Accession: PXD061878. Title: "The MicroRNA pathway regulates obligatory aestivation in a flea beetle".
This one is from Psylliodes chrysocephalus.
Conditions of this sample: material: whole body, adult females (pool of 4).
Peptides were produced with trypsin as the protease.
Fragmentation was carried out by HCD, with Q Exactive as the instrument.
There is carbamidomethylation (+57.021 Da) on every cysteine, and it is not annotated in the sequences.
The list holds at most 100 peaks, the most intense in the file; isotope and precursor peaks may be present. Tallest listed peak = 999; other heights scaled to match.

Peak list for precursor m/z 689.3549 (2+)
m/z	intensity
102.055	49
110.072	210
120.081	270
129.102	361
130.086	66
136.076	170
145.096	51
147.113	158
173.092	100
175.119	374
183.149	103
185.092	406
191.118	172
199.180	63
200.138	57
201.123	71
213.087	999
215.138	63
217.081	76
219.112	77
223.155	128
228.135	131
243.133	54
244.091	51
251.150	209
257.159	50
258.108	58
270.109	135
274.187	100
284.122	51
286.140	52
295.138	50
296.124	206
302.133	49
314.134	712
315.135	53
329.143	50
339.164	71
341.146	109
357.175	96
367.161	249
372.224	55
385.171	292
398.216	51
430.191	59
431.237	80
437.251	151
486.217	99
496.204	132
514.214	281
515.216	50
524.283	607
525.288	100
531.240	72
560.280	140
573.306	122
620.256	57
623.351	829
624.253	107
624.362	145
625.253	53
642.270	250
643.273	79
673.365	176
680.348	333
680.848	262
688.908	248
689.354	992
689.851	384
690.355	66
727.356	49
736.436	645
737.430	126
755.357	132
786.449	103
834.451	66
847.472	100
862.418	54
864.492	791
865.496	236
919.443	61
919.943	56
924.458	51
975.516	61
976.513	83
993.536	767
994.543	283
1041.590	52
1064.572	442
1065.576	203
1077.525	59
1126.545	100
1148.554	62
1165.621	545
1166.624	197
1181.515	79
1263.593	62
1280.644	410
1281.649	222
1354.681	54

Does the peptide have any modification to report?
None.

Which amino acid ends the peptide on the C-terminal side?
It is arginine (R).

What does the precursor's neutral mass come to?
It comes to 1376.695 Da, via (m/z − 1.00728) × 2.

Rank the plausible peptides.
PDTAEQIVSYVR
Reliability: 0.99
Close rivals: none found

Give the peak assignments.
m/z 102.055: E immonium
m/z 136.076: Y immonium
m/z 145.096: TA-CO internal
m/z 173.092: TA internal
m/z 175.119: y1
m/z 185.092: a2
m/z 213.087: b2
m/z 217.081: DT internal
m/z 257.159: y2-NH3
m/z 258.108: EQ internal
m/z 274.187: y2
m/z 284.122: TAE-H2O internal
m/z 286.140: a3
m/z 296.124: b3-H2O
m/z 302.133: TAE internal
m/z 314.134: b3
m/z 315.135: b3 iso1
m/z 329.143: AEQ internal
m/z 357.175: a4
m/z 367.161: b4-H2O
m/z 385.171: b4
m/z 430.191: TAEQ internal
m/z 437.251: y3
m/z 486.217: a5
m/z 496.204: b5-H2O
m/z 514.214: b5
m/z 515.216: b5 iso1
m/z 524.283: y4
m/z 525.288: y4 iso1
m/z 623.351: y5
m/z 642.270: b6
m/z 643.273: b6 iso1
m/z 680.348: prec-H2O^2
m/z 680.848: prec-H2O^2 iso1
m/z 689.354: prec^2
m/z 689.851: prec^2 iso1
m/z 690.355: prec^2 iso2
m/z 736.436: y6
m/z 755.357: b7
m/z 847.472: y7-NH3
m/z 864.492: y7
m/z 865.496: y7 iso1
m/z 975.516: y8-H2O
m/z 976.513: y8-NH3
m/z 993.536: y8
m/z 994.543: y8 iso1
m/z 1064.572: y9
m/z 1065.576: y9 iso1
m/z 1165.621: y10
m/z 1166.624: y10 iso1
m/z 1280.644: y11
m/z 1281.649: y11 iso1

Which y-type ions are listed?
y1, y2, y3, y4, y5, y6, y7, y8, y9, y10 and y11.

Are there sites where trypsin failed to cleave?
It has none.

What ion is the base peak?
That's b2 at m/z 213.087, in other words the first 2 residues (PD), charge 1+.